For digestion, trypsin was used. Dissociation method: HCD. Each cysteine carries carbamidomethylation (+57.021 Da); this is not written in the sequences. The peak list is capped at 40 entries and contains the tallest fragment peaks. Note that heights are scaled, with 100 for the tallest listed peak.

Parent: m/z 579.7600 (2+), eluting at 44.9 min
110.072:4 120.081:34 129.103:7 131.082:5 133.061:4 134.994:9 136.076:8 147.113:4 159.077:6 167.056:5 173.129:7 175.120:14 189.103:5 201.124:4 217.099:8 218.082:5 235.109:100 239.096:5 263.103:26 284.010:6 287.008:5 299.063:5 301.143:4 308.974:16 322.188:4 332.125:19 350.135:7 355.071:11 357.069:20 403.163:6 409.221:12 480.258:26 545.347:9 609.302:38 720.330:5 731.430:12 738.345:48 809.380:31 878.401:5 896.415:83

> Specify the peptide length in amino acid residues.
It has 10 residues.

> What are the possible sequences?
- N(deam)FSAEEASFR 99%

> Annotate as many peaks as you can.
F immonium at 120.081, int SA-CO at 131.082, int SA at 159.077, y1+ at 175.120, a2+ at 235.109, b2+ at 263.103, y2+ at 322.188, b3-H2O+ at 332.125, b3+ at 350.135, b4-H2O+ at 403.163, y3+ at 409.221, y4+ at 480.258, y5+ at 609.302, y6-H2O+ at 720.330, y6+ at 738.345, y7+ at 809.380, y8-H2O+ at 878.401, y8+ at 896.415